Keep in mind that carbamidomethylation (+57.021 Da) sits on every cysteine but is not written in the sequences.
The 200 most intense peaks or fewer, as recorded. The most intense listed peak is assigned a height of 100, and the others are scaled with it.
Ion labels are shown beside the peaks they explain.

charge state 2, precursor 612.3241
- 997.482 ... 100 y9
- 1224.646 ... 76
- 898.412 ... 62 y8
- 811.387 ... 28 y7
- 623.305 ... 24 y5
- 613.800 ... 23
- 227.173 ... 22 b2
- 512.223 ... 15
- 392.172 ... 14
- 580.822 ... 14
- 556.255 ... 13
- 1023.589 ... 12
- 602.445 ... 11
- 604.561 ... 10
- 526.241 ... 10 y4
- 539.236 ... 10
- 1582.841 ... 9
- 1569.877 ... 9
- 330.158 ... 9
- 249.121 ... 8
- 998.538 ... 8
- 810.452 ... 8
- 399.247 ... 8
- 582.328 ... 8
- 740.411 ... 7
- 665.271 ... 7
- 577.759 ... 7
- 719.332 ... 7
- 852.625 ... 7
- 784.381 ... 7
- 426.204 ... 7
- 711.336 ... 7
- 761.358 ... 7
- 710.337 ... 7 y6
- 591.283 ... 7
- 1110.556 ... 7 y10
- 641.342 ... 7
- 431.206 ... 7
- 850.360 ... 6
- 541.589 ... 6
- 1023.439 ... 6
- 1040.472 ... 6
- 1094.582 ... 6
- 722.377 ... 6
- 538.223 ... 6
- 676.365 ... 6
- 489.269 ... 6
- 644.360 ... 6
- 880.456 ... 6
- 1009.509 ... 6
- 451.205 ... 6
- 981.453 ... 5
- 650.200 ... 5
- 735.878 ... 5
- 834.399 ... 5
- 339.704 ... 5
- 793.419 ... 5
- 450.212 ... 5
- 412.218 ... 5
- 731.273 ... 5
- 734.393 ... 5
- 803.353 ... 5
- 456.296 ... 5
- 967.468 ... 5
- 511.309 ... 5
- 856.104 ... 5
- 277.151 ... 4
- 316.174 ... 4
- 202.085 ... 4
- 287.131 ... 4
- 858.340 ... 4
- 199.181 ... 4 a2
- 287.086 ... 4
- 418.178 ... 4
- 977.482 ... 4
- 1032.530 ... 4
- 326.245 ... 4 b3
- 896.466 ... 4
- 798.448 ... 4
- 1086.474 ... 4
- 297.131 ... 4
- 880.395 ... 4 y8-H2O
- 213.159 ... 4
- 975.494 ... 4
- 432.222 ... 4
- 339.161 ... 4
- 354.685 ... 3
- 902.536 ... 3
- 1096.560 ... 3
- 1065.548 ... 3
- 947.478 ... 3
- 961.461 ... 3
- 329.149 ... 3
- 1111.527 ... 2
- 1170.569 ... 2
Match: LIVSTSPYSEK
Chance of being right: 90%
Could also be: none found
Mods: none
Formula: C55H90N12O19
Error: -8.9 ppm
Explained intensity: 31%
Backbone bonds with an ion: 7 of 10
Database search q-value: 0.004
Protein match: RuvB-like 2 (Ruvbl2, Q9WTM5)
Residues: 355-365
Organism: Mus musculus
Residues the ladder does not order: Y8-K11

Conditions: Sample source (organism): Mus musculus. The sample: treatment: proximity-dependent biotinylation of Lima1 interactors; extract: anti-biotin antibody enrichment of biotinylated peptides. Proteolytic enzyme: trypsin. The instrument was timsTOF Pro. Note that fragments of known charge are reported as if singly charged.